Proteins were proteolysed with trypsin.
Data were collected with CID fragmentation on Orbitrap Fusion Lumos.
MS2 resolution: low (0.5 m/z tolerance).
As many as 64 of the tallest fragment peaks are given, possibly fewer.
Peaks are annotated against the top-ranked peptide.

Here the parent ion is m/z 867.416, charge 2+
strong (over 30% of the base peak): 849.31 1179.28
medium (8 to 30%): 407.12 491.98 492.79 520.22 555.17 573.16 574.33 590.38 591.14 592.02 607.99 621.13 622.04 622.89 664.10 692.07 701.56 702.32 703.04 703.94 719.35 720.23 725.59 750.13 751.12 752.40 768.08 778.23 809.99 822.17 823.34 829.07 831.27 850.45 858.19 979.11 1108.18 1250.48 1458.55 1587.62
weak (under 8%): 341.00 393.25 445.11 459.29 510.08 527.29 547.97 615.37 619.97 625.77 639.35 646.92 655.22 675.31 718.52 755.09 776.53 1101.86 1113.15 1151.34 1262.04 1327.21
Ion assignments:
- 407.12: y3 +MEK
- 520.22: y4 +L
- 621.13: y5 +T
- 750.13: y6 +E
- 979.11: y8 +ND
- 1108.18: y9 +E
- 1179.28: y10 +A
- 590.38: y10^2+
- 1250.48: y11 +A
- 625.77: y11^2+
- 725.59: y13^2+ +EA
- 555.17: b6
- 755.09: b8 +AE
- 1113.15: b11 +NDE
- 1458.55: b14 +TLM
- 1587.62: b15 +E
- 607.99: b7-H2O
- 527.29: a6
- 858.19: prec-H2O^2+
- 622.04: y5 13C
First choice: ALVEAAAENDETLMEK, probability 99%
Explained intensity: 34% | Backbone bonds with an ion: 11 of 15 | Neutral mass: 1732.817 Da | Stretches of unproven order: A1-V3, E4-A5, N9-D10